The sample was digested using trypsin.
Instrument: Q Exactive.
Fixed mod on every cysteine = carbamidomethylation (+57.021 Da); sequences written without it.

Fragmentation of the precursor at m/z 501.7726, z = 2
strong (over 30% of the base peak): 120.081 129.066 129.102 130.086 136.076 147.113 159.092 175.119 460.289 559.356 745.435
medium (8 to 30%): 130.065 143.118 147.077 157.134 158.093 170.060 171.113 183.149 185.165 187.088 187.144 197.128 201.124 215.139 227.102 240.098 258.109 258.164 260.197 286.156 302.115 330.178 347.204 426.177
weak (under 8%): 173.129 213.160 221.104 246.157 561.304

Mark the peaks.
175.119: y1 +R
246.157: y2 +A
347.204: y3 +T
460.289: y4 +L
559.356: y5 +V
745.435: y6 +W
258.109: b2 +EQ
158.093: y1-NH3
330.178: y3-NH3
240.098: b2-H2O
426.177: b3-H2O
185.165: VL-CO internal
187.144: LT-CO internal
197.128: LT-H2O internal
213.160: VL internal
215.139: LT internal
286.156: WV internal
159.092: imm(W)

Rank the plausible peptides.
EQWVLTAR
Estimated probability: 99%

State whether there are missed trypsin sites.
Zero.

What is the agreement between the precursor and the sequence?
We calculate m/z 501.7720, so the error is +1.2 ppm.

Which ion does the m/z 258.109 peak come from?
m/z: 258.109 | Ion: b2 | Description: the first 2 residues (EQ), charge 1+

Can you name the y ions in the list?
y1, y2, y3, y4, y5 and y6.